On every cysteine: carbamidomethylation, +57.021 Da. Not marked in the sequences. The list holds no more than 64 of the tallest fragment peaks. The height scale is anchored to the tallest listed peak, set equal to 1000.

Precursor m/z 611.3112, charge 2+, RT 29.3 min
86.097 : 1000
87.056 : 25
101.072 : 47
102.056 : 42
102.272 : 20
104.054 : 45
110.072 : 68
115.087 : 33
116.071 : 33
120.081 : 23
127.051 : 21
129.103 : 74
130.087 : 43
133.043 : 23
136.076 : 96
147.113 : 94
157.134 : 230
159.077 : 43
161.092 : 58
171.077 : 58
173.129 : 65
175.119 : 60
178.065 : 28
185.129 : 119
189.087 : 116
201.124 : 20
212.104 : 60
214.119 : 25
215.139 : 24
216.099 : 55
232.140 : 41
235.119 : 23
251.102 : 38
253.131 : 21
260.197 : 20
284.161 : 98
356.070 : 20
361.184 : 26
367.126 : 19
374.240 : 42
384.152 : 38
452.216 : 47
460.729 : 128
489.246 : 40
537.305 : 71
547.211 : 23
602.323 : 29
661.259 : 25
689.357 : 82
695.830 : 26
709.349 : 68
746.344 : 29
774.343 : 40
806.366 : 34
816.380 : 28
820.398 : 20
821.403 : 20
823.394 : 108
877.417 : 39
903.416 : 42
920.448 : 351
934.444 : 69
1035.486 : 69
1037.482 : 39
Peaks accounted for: y1 (147.11), y2 (260.20), y3 (374.24), y4 (537.31), y6 (709.35), y7 (823.39), y8 (920.45), y8++ (460.73), b2 (189.09), y1-H2O (129.10), y1-NH3 (130.09), y7-NH3 (806.37), y8-NH3 (903.42), y8-NH3++ (452.22), b2-H2O (171.08), b3-H2O (284.16), a2 (161.09), internal SI-CO (173.13), internal SI (201.12), internal PN (212.10), internal PNGD (384.15), internal PNGDY (547.21), internal PNGDYN (661.26), immonium L/I (86.10), immonium N (87.06), immonium Y (136.08)
Leading candidate: TSIPNGDYNLK - very strong, 99%
Mods: none | Calculated mass: 1220.6037 Da | Precursor mass error: +3.4 ppm | Explained intensity: 63% | Bond coverage: 8 of 10 | Observed mass: 1220.608 Da

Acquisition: The sample was digested using trypsin. The technique used to fragment the peptides was HCD.